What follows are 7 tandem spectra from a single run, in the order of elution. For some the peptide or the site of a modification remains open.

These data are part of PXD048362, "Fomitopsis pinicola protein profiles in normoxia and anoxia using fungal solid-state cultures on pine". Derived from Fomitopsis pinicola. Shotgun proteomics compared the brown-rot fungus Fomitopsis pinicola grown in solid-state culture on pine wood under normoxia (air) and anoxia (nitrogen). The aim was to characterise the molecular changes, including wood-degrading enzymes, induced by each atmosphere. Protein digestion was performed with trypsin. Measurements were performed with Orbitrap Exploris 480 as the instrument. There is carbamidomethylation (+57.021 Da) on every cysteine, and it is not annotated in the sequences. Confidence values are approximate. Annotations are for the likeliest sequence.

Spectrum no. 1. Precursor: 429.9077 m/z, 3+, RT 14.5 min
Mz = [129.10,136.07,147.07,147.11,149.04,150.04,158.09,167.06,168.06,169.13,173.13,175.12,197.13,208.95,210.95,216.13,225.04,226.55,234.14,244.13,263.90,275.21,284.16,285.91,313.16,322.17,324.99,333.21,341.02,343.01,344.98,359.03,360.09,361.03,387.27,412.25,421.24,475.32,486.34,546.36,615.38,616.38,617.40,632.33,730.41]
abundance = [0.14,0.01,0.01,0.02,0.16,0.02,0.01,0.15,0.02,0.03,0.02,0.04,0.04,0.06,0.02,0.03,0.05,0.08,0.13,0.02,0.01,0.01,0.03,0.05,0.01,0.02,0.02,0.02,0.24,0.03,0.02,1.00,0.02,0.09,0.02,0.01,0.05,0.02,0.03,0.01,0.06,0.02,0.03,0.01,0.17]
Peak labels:
y1-H2O	129.10
y1	147.11
a2	173.13
y2	275.21
y4	475.32
y5	546.36
y6	617.40
Top candidate: SLHM[+15.9949]SVAASLKK
Certainty: 0.90
Error: -0.3 ppm | Stretches of unproven order: S1-V6, S9-L10
Probable co-eluting peptide: KDEVVIR (2+, m/z 429.76): y1 175.12, b2 244.13, y3 387.27, y4 486.34, y5 615.38, y6 730.41

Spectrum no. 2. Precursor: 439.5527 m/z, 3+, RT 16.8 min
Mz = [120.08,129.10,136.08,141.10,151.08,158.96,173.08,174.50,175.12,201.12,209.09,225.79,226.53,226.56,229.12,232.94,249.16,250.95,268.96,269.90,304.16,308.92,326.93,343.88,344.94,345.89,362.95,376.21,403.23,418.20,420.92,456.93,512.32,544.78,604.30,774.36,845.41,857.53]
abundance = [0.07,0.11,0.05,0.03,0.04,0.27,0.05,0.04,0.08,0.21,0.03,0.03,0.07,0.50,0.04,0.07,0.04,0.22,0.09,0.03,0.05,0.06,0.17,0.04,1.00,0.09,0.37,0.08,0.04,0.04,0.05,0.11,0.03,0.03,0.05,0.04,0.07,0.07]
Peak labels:
y1	175.12
a2	201.12
b2	229.12
y2	304.16
y3	403.23
y9++	544.78
y6	774.36
y7	845.41
Top candidate: DLDKAQNEVER
Certainty: 0.90
Error: -0.4 ppm | Stretches of unproven order: D1-L2, D3-K4, Q6-E8

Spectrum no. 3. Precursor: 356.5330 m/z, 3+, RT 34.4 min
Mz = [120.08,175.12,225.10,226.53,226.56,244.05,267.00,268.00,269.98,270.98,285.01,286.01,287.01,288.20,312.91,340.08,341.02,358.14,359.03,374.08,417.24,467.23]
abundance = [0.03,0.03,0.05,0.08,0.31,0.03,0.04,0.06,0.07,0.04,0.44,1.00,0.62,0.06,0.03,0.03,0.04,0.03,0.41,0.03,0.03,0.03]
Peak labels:
y1	175.12
b2	225.10
y2	288.20
y3	417.24
b4	467.23
Top candidate: SHLELAELR
Certainty: 0.65
Also possible: SHLEIAELR (prob. 0.20)
Leucine and isoleucine cannot be told apart here.

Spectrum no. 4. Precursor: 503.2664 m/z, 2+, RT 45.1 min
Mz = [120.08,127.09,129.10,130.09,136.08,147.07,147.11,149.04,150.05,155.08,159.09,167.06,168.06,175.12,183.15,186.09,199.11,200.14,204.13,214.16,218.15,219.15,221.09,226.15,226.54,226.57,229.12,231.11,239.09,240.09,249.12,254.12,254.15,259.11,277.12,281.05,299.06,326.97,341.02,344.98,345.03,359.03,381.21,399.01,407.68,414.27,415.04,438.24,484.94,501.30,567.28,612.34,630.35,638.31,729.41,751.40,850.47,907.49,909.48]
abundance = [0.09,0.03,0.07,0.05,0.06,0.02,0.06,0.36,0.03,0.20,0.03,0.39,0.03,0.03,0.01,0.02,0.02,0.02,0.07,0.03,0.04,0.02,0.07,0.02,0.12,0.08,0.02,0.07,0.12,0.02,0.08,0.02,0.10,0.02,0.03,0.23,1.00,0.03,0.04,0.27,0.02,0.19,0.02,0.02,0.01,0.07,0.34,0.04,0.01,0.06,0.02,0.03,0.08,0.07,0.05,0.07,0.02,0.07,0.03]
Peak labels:
imm. F	120.08
y1-H2O	129.10
y1-NH3	130.09
y1	147.11
y2	204.13
a2	249.12
b2-H2O	259.11
b2	277.12
y4	414.27
y5	501.30
y6-H2O	612.34
y6	630.35
y7	729.41
Top candidate: EFVESPLGK
Certainty: 0.90
Error: +0.4 ppm | Stretches of unproven order: E1-F2, P6-L7

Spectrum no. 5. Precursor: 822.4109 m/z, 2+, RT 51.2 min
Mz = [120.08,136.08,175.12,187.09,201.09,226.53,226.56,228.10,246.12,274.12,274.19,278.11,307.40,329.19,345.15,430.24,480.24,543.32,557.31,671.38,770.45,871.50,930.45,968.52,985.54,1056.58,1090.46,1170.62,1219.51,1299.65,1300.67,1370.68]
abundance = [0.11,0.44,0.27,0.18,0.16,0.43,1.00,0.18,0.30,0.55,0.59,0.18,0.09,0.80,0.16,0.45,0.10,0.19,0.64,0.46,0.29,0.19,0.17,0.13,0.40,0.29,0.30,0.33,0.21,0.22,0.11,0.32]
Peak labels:
y1	175.12
int. AE	201.09
a2	246.12
b2	274.12
y3	329.19
b3	345.15
y4	430.24
y5	543.32
y6	671.38
y7	770.45
y8	871.50
y9-NH3	968.52
y9	985.54
y10	1056.58
y11	1170.62
y12	1299.65
y13	1370.68
Top candidate: SWAENANTVQLTPGR
Certainty: 0.99
Error: +0.6 ppm | Stretches of unproven order: S1-W2, P13-G14
Probable co-eluting peptide: GGYFECCNVPADVR (2+, m/z 822.35): y2 274.19, b3 278.11, y5 557.31, y8 930.45, y10 1219.51

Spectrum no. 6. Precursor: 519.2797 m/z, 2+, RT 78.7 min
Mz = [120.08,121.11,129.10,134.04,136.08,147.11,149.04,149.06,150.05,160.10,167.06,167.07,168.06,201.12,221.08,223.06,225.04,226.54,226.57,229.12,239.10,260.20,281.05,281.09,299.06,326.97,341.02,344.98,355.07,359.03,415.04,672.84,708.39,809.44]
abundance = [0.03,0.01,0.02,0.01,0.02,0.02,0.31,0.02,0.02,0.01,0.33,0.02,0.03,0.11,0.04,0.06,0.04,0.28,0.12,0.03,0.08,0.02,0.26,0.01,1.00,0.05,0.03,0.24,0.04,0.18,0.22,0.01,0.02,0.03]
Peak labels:
imm. F	120.08
y1-H2O	129.10
y1	147.11
a2	201.12
b2	229.12
y2	260.20
y6	708.39
y7	809.44
Top candidate: DLTSFVDLK
Certainty: 0.90
Error: +0.7 ppm | Stretches of unproven order: D1-L2, S4-D7

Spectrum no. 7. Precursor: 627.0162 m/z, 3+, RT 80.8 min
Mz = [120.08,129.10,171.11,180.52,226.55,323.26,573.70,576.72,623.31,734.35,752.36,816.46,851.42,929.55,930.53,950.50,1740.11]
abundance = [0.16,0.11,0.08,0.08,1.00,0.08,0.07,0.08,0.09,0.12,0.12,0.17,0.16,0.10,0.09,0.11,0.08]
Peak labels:
imm. F	120.08
y1-H2O	129.10
y5	623.31
y6-H2O	734.35
y6	752.36
b8	816.46
y7	851.42
b9	929.55
y8	950.50
Top candidate: KVGTSPFVLVVESFNQK
Certainty: 0.90
Error: +0.9 ppm | Stretches of unproven order: K1-V8, S13-K17